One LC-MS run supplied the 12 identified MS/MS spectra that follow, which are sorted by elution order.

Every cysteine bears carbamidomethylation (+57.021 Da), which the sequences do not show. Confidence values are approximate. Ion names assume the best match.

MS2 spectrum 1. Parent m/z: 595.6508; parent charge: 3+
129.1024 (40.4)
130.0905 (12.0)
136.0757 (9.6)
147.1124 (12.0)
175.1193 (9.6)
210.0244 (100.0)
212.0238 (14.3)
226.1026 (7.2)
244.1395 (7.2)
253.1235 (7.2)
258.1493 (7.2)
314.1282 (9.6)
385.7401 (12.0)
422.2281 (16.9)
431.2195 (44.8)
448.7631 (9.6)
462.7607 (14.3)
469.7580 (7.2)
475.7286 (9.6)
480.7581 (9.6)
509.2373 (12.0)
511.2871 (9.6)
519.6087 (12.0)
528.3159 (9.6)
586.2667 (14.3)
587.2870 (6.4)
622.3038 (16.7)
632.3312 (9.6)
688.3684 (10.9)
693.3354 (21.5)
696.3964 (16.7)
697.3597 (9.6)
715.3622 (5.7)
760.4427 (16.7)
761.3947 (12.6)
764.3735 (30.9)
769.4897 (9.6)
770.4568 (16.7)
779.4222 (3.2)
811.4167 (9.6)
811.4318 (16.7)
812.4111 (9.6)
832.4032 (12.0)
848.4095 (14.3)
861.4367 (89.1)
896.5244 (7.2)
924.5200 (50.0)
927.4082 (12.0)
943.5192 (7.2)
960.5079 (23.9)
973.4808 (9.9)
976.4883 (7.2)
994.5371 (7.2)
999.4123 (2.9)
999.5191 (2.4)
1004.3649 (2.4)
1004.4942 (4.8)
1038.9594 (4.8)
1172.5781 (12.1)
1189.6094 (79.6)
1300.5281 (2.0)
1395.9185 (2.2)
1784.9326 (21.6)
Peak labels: y1-H2O = 129.1024, y1 = 147.1124, y4 = 422.2281, y9++ = 431.2195, b8++ = 462.7607, b9++ = 511.2871, y6 = 622.3038, y7 = 693.3354, b6-NH3 = 697.3597, y8 = 764.3735, b16-NH3++ = 811.4167, b7 = 811.4318, y9 = 861.4367, a8 = 896.5244, b8 = 924.5200, parent = 1784.9326
Peptide: LDKDNKPIPAAAESSTK (prob. 0.90)
Elemental formula: C76H129N21O28
Explained intensity: 40%

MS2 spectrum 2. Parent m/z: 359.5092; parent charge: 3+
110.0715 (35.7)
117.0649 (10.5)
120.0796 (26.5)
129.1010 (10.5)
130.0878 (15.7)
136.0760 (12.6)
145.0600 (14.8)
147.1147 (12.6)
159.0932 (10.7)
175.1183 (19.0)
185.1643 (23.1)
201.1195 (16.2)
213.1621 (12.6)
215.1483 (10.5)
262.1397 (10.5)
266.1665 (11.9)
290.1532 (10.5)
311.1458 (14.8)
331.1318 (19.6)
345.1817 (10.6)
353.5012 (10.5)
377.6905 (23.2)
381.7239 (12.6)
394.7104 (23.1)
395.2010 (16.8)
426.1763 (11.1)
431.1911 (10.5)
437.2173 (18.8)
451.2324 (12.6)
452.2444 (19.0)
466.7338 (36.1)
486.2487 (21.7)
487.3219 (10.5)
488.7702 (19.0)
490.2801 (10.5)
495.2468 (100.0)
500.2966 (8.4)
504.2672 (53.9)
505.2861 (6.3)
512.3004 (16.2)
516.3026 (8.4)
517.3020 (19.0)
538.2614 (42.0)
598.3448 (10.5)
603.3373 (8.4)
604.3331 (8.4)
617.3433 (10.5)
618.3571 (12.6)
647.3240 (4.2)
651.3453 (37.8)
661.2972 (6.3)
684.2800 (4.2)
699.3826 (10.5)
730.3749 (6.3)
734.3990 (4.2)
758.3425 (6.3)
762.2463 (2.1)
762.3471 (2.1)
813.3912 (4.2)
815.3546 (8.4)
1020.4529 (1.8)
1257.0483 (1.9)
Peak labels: Imm-H = 110.0715, a2 = 117.0649, Imm-F = 120.0796, b2 = 145.0600, y1 = 175.1183, parent-H2O+++ = 353.5012, y6++ = 394.7104, b5 = 426.1763, y3 = 437.2173, y8++ = 466.7338, y9++ = 495.2468, y4 = 538.2614, y5 = 651.3453
Peptide: SGGSHLTFDR (prob. 0.99)
Elemental formula: C45H69N15O16
Explained intensity: 40%

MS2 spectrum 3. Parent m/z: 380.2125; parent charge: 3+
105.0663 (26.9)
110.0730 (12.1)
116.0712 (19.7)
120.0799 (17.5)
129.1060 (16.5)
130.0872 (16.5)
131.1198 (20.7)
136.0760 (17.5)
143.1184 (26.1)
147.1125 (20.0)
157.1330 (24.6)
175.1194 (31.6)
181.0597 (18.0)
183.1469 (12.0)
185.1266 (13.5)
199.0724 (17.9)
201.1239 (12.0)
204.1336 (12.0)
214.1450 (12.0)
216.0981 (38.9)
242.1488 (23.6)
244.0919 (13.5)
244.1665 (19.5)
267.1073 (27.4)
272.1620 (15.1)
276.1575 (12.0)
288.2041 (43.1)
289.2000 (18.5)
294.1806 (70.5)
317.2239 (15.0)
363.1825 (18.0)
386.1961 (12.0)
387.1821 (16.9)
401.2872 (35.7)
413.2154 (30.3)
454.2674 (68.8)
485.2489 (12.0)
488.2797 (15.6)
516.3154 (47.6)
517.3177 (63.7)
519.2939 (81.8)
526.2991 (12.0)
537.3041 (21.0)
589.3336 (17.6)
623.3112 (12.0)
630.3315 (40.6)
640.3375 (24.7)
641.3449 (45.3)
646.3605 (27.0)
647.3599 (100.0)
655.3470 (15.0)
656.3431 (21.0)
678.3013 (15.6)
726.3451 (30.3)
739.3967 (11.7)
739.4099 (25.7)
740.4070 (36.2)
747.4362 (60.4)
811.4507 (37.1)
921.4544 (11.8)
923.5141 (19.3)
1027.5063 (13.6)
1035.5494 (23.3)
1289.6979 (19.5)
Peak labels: Imm-H = 110.0730, y1-NH3 = 130.0872, y1 = 147.1125, b2-NH3 = 199.0724, b2 = 216.0981, y2 = 276.1575, y3 = 413.2154, y4 = 526.2991, y5-NH3 = 623.3112, y5 = 640.3375, y6 = 739.4099
Peptide: SQLAVNLHEK (prob. 0.90)
Elemental formula: C49H83N15O16
Explained intensity: 13%

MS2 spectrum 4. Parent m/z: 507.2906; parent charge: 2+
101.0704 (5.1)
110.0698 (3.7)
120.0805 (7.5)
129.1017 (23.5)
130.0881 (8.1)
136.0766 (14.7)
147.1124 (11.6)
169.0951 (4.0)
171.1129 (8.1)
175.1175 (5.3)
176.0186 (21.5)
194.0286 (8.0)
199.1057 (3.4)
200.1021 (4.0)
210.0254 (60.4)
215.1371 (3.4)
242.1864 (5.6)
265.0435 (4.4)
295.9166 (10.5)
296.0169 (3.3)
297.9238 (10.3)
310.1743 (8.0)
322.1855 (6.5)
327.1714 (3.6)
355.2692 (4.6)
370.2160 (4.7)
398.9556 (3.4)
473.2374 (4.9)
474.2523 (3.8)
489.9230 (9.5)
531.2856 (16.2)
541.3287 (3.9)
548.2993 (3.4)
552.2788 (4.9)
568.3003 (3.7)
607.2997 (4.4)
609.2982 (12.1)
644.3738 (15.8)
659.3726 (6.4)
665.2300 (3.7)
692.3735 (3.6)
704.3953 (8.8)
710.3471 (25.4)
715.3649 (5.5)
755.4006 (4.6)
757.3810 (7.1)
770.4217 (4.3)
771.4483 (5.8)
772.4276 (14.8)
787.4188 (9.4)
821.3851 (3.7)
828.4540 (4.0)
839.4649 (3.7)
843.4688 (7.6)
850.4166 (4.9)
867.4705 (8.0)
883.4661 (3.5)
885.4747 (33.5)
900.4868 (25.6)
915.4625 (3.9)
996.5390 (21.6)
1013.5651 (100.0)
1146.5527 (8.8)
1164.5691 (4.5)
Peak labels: y1-H2O = 129.1017, y1-NH3 = 130.0881, Imm-Y = 136.0766, y1 = 147.1124, b2-NH3 = 169.0951, y2 = 310.1743, y3 = 473.2374, b5 = 541.3287, b6 = 704.3953, y5 = 715.3649, y6 = 828.4540, a7 = 839.4649, b7 = 867.4705, y7 = 885.4747, parent = 1013.5651
Peptide: KGLEIYYK (prob. 0.90)
Elemental formula: C49H76N10O13
Explained intensity: 36%

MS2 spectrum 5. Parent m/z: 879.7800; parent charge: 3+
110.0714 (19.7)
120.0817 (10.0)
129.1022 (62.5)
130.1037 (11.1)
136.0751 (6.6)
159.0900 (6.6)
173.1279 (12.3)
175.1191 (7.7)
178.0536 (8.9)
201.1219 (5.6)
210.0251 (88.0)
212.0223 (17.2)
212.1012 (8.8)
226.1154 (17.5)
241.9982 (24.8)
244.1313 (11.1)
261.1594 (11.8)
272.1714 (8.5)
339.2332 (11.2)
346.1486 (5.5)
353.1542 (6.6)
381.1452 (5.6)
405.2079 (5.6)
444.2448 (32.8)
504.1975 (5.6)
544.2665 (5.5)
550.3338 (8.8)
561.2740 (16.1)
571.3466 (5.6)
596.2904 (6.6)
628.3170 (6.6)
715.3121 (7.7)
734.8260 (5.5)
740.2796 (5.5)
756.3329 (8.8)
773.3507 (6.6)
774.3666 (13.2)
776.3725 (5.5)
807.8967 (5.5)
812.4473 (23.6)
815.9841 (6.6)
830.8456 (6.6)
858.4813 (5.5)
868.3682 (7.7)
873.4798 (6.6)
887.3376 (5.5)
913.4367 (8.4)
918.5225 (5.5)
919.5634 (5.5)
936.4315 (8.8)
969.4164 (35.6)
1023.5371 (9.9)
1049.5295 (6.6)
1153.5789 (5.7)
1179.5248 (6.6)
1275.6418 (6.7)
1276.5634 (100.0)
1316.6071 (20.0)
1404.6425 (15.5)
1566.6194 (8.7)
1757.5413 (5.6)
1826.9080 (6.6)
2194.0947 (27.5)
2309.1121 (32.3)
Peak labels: Imm-H = 110.0714, y1-H2O = 129.1022, y1-H2O iso1 = 130.1037, Imm-Y = 136.0751, a2 = 173.1279, b2 = 201.1219, int(PN) = 212.1012, y2-NH3 = 244.1313, y2 = 261.1594, b4 = 444.2448, int(PNPLK) = 550.3338, y4 = 561.2740, y6-NH3 = 756.3329, y6 = 773.3507, y14++ = 807.8967, b8 = 812.4473, y16++ = 913.4367, y7 = 936.4315, b10 = 1023.5371, y10 = 1179.5248, y23++ = 1275.6418, y11 = 1276.5634, y12 = 1404.6425, y20 = 2194.0947, y21 = 2309.1121
Peptide: SLKDPASIPNPLKPGEGYPDHYNK (prob. 0.99)
Elemental formula: C119H181N31O37
Explained intensity: 52%

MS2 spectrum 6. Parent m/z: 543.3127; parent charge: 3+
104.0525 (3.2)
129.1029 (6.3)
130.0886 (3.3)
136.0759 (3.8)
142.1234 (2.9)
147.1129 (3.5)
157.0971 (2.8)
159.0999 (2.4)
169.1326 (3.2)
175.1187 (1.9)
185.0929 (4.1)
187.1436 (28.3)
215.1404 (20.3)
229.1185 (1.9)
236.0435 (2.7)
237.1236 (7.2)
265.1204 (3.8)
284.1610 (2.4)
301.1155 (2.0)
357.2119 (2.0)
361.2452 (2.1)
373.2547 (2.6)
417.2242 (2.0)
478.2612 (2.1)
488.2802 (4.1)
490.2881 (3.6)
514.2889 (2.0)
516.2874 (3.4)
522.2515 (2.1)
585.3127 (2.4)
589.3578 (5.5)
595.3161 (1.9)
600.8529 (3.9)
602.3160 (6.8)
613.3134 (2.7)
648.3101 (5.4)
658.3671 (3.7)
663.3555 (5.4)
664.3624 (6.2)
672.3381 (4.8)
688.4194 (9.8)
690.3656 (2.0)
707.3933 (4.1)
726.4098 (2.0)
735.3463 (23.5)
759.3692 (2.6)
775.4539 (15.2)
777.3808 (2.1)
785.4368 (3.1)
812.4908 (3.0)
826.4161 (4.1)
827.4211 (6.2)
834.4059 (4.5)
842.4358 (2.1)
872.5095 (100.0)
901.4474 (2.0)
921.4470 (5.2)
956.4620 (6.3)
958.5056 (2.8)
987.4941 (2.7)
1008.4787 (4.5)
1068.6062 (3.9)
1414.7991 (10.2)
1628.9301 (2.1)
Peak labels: y1-H2O = 129.1029, y1-NH3 = 130.0886, y1 = 147.1129, a2 = 187.1436, b2 = 215.1404, y6 = 602.3160, y13++ = 707.3933, b7 = 785.4368, y9 = 958.5056, y10-H2O = 1068.6062
Peptide: TLVDIKDLKPGDSVK (prob. 0.90)
Elemental formula: C72H126N18O24
Explained intensity: 20%

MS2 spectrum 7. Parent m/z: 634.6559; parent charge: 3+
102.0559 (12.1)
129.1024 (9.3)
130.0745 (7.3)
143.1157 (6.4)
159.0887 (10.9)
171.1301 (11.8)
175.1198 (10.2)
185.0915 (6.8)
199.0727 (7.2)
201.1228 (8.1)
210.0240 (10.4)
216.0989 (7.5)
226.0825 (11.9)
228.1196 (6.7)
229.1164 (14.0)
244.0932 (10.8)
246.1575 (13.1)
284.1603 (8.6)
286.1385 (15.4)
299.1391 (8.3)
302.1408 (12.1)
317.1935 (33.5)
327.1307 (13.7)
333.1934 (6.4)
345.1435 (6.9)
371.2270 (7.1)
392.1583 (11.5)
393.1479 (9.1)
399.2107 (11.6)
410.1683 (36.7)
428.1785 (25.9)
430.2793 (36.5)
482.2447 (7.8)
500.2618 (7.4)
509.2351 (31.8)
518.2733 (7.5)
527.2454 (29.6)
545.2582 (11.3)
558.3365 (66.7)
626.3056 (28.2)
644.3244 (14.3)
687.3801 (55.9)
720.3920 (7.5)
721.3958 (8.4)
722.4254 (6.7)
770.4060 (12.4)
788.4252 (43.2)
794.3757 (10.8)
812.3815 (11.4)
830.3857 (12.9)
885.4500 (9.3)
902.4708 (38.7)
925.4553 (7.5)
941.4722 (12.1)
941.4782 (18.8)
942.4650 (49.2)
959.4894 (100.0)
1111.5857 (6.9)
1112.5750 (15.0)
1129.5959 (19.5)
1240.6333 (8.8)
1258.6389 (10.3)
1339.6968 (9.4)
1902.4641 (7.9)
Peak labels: a1 = 102.0559, y1 = 175.1198, int(TV) = 201.1228, a2 = 216.0989, b2-H2O = 226.0825, int(VE) = 229.1164, b2 = 244.0932, y2 = 246.1575, int(VEG) = 286.1385, y3 = 317.1935, b3-H2O = 327.1307, b3 = 345.1435, b4-H2O = 428.1785, y4 = 430.2793, b5-H2O = 527.2454, b5 = 545.2582, y5 = 558.3365, b6 = 644.3244, y6 = 687.3801, y7 = 788.4252, b8-H2O = 812.3815, b8 = 830.3857, y8-NH3 = 885.4500, y8 = 902.4708, b9-H2O = 925.4553, y9-H2O = 941.4782, y9-NH3 = 942.4650, y9 = 959.4894, y11-H2O = 1111.5857, y11-NH3 = 1112.5750, y11 = 1129.5959, y12-H2O = 1240.6333, y12 = 1258.6389, y13-H2O = 1339.6968
Peptide: ENTTVVEGIGNTEQIAAR (prob. 0.99)
Elemental formula: C78H132N24O31
Explained intensity: 69%

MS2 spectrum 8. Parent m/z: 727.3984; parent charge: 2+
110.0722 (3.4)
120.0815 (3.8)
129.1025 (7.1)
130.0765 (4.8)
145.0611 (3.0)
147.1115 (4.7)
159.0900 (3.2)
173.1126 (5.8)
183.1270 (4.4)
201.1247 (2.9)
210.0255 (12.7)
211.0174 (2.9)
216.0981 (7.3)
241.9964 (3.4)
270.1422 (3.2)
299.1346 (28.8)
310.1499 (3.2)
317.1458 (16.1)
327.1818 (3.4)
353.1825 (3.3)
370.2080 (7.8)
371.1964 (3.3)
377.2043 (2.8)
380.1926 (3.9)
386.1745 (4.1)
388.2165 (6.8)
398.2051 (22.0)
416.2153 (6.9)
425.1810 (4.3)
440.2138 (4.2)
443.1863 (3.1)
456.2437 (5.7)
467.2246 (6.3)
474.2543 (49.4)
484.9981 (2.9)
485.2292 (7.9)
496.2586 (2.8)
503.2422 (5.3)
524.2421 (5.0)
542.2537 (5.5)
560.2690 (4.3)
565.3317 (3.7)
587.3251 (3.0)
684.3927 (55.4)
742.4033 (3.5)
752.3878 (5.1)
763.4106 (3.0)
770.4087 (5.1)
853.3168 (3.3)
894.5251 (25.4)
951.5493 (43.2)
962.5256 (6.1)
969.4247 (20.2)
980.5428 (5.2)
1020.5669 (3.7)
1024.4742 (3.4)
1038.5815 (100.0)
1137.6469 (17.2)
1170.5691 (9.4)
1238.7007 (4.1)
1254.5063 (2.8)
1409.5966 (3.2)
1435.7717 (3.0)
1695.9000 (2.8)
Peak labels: y1-H2O = 129.1025, b2 = 145.0611, y1 = 147.1115, int(TV) = 201.1247, b3 = 216.0981, b4-H2O = 299.1346, b4 = 317.1458, y3 = 377.2043, a5 = 388.2165, b5-H2O = 398.2051, b5 = 416.2153, y4-H2O = 456.2437, y4 = 474.2543, b6-H2O = 485.2292, b6 = 503.2422, b7-H2O = 542.2537, b7 = 560.2690, y6 = 684.3927, b9-H2O = 752.3878, b9 = 770.4087, y8 = 894.5251, y9 = 951.5493, b11-H2O = 962.5256, b11 = 980.5428, y10-H2O = 1020.5669, y10 = 1038.5815, y11 = 1137.6469, y12 = 1238.7007
Peptide: SGATVSGPIPLPTEK (prob. 0.99)
Elemental formula: C64H108N16O22
Explained intensity: 73%

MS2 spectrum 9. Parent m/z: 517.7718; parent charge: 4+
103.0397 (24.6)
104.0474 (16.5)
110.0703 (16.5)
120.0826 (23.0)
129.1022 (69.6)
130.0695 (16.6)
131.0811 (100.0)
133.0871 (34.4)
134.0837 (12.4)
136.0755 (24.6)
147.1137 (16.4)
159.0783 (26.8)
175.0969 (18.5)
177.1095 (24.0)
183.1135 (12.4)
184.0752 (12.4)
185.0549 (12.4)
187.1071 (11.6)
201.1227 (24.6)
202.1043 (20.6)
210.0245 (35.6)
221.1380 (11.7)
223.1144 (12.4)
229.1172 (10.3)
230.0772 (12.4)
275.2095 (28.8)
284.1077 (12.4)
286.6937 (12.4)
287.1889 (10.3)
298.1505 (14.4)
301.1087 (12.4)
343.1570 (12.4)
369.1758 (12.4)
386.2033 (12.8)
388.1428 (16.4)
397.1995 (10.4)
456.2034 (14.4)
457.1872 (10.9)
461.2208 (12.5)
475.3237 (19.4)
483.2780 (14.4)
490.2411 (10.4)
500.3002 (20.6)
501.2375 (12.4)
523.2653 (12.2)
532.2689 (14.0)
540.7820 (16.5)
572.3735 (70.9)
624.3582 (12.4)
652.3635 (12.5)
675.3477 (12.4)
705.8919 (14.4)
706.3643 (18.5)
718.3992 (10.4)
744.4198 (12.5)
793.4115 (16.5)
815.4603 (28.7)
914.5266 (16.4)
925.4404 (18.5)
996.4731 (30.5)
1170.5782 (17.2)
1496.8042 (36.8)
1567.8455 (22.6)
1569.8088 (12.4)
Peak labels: Imm-F = 120.0826, y1-H2O = 129.1022, a2 = 131.0811, Imm-Y = 136.0755, y1 = 147.1137, b2 = 159.0783, y2 = 275.2095, y5++ = 286.6937, b4 = 388.1428, y4 = 475.3237, b5 = 501.2375, y5 = 572.3735, y7 = 744.4198, y8 = 815.4603, y9 = 914.5266, y14 = 1496.8042, y15 = 1567.8455
Peptide: SANDIASYGFKVAGDPSIKK (prob. 0.99)
Elemental formula: C92H146N24O30
Explained intensity: 42%

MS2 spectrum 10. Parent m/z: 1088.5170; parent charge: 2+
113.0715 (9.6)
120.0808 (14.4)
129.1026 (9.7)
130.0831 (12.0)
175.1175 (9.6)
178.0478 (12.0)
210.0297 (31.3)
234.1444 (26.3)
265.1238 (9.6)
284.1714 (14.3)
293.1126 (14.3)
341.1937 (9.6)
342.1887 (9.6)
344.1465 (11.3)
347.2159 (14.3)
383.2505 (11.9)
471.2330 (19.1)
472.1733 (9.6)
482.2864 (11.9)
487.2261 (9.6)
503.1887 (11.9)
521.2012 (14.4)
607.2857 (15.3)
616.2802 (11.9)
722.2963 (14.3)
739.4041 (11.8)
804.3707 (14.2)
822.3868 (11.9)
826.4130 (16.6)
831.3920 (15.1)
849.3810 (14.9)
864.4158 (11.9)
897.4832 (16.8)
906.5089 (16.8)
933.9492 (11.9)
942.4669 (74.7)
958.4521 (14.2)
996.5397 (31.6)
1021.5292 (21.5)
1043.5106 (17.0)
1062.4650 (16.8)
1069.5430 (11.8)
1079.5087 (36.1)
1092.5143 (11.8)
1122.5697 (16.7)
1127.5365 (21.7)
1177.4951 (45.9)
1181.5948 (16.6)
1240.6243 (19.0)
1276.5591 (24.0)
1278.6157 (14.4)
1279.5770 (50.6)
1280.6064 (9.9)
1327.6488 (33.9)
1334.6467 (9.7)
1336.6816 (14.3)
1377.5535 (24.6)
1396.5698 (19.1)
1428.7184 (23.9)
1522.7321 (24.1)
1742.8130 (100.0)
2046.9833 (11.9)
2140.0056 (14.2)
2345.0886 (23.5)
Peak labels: y1-H2O = 129.1026, y2 = 284.1714, b2 = 293.1126, int(LDD) = 344.1465, b4-H2O = 503.1887, b4 = 521.2012, b5-H2O = 616.2802, y6 = 739.4041, b7 = 849.3810, y8 = 897.4832, y17-NH3++ = 933.9492, y17++ = 942.4669, parent-H2O++ = 1079.5087, y10 = 1127.5365, y11 = 1240.6243, y12 = 1327.6488, y13 = 1428.7184, y18 = 2046.9833
Peptide: EYPMLNTSLDDASQEVVHK (prob. 0.99)
Elemental formula: C93H146N24O34S
Explained intensity: 30%

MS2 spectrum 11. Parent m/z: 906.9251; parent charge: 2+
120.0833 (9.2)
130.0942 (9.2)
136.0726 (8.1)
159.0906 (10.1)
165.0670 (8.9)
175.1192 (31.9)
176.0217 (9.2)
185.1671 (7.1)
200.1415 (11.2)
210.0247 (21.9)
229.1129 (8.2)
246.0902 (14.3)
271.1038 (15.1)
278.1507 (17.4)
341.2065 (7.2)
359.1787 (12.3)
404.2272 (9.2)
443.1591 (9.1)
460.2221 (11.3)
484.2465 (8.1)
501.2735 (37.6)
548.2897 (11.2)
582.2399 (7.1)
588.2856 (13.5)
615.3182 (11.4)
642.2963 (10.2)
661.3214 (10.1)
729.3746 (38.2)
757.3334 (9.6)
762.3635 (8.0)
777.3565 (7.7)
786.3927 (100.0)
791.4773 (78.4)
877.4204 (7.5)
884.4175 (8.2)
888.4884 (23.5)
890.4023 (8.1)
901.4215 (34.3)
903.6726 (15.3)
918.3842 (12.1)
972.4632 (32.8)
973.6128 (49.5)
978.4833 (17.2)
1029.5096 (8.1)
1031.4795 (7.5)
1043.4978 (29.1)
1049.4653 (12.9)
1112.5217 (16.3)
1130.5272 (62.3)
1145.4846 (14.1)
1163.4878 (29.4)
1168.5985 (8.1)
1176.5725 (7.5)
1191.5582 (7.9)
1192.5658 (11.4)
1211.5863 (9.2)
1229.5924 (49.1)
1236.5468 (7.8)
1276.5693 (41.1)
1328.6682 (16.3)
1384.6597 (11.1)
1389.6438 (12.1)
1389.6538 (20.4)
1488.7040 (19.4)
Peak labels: Imm-W = 159.0906, y2 = 278.1507, y7 = 877.4204, y9 = 1168.5985, b10 = 1236.5468, y11 = 1384.6597
Peptide: ALDESEYKNWLADMK (prob. 0.90)
Elemental formula: C80H121N19O27S
Explained intensity: 5%
Another precursor seems to contribute: NMITGAAQM(ox)DGGILVVSAADGPMPQTR [z=3] - y1 = 175.1192, b2 = 246.0902, b4 = 460.2221, y4 = 501.2735, y7 = 786.3927, y8 = 901.4215, y11 = 1130.5272, y12 = 1229.5924, b13 = 1276.5693, b14 = 1389.6438, b15 = 1488.7040

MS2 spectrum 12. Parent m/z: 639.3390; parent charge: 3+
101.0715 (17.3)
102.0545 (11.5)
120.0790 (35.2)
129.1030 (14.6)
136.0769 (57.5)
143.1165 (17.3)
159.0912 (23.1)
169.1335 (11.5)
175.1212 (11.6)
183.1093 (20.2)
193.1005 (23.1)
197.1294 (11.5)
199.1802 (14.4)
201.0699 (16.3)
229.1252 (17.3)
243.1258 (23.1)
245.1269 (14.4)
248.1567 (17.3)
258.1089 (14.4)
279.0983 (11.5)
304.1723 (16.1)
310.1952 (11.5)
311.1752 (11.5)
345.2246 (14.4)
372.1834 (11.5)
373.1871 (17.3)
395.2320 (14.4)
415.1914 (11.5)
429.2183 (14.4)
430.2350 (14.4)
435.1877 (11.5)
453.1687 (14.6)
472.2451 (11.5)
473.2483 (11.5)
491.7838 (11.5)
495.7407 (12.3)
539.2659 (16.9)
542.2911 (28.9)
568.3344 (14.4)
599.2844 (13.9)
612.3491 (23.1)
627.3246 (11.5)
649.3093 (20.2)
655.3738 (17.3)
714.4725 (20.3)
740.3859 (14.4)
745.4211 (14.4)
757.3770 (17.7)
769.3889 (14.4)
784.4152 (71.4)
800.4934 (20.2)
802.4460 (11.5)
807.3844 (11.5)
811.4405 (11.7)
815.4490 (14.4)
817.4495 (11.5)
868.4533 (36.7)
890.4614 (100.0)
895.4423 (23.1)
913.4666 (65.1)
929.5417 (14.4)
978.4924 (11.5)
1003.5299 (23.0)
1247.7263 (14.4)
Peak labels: Imm-E = 102.0545, Imm-F = 120.0790, Imm-Y = 136.0769, y2 = 248.1567, y3 = 395.2320, y4 = 542.2911, y5 = 655.3738, y6 = 784.4152, b8 = 890.4614, y7-H2O = 895.4423, y7 = 913.4666, b9 = 1003.5299
Peptide: KLPVSSYDIEEIFFTK (prob. 0.90)
Elemental formula: C91H138N18O27
Explained intensity: 37%

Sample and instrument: The biological material was derived from Bacillus thuringiensis. Protein digestion was performed with trypsin. The peptides were measured on TripleTOF 6600.